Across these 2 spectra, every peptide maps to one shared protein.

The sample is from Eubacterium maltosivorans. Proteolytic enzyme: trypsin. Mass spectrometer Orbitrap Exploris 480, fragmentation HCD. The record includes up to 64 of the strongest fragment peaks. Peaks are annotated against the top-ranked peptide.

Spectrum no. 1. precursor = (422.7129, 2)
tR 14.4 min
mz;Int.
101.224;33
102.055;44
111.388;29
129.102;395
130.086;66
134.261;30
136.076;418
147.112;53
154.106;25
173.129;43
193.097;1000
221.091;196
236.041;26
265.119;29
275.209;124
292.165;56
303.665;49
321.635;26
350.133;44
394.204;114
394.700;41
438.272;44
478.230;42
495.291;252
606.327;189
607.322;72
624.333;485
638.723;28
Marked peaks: 147.112 y1, 275.209 y2, 438.272 y3, 495.291 y4, 624.333 y5, 394.204 y6++, 221.091 b2, 350.133 b3, 129.102 y1-H2O, 130.086 y1-NH3, 606.327 y5-H2O, 303.665 y5-H2O++, 193.097 a2, 292.165 int YK, 478.230 int EGYK, 102.055 imm E, 136.076 imm Y
Sequence: GYEGYKK - high

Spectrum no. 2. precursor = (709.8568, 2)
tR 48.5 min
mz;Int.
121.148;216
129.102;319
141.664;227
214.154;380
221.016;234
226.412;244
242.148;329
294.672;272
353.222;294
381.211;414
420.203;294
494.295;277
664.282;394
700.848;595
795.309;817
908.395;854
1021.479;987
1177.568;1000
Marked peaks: 420.203 y3, 664.282 y5, 795.309 y6, 908.395 y7, 1021.479 y8, 1177.568 y10, 242.148 b2, 381.211 b4-NH3, 494.295 b5-NH3, 214.154 a2, 700.848 p-H2O++
Sequence: QLGVLLMEDMNR - high

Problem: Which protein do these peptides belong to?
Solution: Glutamate decarboxylase (CPZ25_017700, A0A4P9CDW7).

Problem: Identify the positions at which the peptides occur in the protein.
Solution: GYEGYKK (339-345), QLGVLLMEDMNR (433-444).

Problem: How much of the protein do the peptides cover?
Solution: That is 19 of 472 residues, so 4%.